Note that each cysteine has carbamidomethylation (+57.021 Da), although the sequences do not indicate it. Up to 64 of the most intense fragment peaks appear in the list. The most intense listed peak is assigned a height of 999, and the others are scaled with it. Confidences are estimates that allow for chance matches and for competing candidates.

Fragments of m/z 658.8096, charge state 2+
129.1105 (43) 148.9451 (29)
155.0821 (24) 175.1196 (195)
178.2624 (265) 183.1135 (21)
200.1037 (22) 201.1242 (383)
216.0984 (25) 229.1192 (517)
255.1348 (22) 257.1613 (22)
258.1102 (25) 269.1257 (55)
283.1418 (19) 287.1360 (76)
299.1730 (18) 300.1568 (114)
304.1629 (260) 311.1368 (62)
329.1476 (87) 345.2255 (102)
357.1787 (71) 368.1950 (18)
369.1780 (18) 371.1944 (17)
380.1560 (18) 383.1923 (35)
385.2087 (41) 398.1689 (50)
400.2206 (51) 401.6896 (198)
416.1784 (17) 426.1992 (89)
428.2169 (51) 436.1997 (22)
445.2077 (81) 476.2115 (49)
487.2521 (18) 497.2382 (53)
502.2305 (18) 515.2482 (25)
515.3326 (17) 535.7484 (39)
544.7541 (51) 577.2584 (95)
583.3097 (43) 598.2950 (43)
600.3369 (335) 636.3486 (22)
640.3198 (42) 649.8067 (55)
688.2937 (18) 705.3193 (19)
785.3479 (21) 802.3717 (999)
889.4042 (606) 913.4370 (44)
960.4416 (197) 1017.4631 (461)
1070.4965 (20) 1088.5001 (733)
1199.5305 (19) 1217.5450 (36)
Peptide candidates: {"VEAGASPQTGDER": "99%"}
Calculated mass: 1315.6004 Da; Error: +3.2 ppm; Intensity explained: 79%; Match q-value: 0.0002; From protein: Probable cytosine deaminase protein (RHE_PE00074, Q2K069); Taxon: Rhizobium etli; Precursor neutral mass: 1315.605 Da
Matched peaks: 175.1196 (y1+); 200.1037 (int(AGA)); 201.1242 (a2+); 216.0984 (int(GAS)); 229.1192 (b2+); 258.1102 (int(EAG)); 287.1360 (y2-NH3+); 300.1568 (b3+); 304.1629 (y2+); 329.1476 (int(EAGA)); 357.1787 (b4+); 400.2206 (a5+); 401.6896 (y7++); 428.2169 (b5+); 436.1997 (y8-H2O++); 445.2077 (y8++); 476.2115 (y4+); 487.2521 (a6+); 497.2382 (b6-H2O+); 515.2482 (b6+); 535.7484 (y11-H2O++); 544.7541 (y11++); 577.2584 (y5+); 649.8067 (p-H2O++); 688.2937 (y6-NH3+); 705.3193 (y6+); 785.3479 (y7-NH3+); 802.3717 (y7+); 889.4042 (y8+); 960.4416 (y9+); 1017.4631 (y10+); 1070.4965 (y11-H2O+); 1088.5001 (y11+); 1199.5305 (y12-H2O+); 1217.5450 (y12+)

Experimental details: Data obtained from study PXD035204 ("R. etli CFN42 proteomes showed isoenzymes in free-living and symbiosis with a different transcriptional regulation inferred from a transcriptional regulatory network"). Organism(s): Rhizobium etli CFN 42. Conditions of this sample: strain: CFN42; material: bacteroids from root nodules; setting: symbiosis with Phaseolus vulgaris; time: 18 days post-inoculation. Digest: trypsin. Fragmentation by HCD; spectra measured on LTQ.